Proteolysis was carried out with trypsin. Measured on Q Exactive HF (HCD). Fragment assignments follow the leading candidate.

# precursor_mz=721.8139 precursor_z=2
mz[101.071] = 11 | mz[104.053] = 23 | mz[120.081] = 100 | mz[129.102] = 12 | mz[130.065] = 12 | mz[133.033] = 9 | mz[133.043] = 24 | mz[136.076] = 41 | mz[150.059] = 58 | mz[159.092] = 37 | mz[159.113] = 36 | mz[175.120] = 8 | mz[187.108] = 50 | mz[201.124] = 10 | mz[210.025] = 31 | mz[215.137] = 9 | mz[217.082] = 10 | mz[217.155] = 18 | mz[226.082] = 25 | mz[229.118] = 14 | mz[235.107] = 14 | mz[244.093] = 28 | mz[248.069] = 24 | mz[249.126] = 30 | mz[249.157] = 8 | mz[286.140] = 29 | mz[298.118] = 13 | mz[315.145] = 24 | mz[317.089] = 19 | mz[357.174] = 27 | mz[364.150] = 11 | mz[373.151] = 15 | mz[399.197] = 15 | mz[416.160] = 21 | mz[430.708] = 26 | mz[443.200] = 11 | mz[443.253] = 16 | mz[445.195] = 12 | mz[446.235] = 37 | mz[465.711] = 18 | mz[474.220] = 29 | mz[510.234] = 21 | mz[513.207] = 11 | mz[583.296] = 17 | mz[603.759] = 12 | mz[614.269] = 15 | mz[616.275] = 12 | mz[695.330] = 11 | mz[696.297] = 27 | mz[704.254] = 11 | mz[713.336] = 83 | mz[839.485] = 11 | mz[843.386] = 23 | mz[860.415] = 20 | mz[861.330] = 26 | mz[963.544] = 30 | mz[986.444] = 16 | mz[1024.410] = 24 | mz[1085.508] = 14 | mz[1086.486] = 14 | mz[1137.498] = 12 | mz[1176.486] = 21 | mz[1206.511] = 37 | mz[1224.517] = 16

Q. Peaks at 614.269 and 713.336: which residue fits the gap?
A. Gap 99.067: valine (V), residue mass 99.068.

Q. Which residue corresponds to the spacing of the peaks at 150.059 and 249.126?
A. Gap of 99.067 observed, consistent with residue mass 99.068 for valine (V).

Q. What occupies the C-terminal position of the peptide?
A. M, methionine.

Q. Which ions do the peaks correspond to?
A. [(150.06, "y1 +M"), (249.13, "y2 +V"), (315.15, "b2 +WQ"), (443.20, "b3 +Q"), (614.27, "b5 +GN"), (713.34, "b6 +V"), (298.12, "b2-NH3"), (695.33, "b6-H2O"), (843.39, "b7-NH3"), (1176.49, "b10-H2O"), (399.20, "int(QGNV)"), (101.07, "imm Q"), (104.05, "imm M"), (120.08, "imm F"), (133.04, "imm C(cam)"), (159.09, "imm W")]

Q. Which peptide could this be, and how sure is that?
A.
* WQQGNVFSC(cam)SVM [99%]

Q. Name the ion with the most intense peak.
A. m/z 120.081 is imm F: the immonium ion of phenylalanine.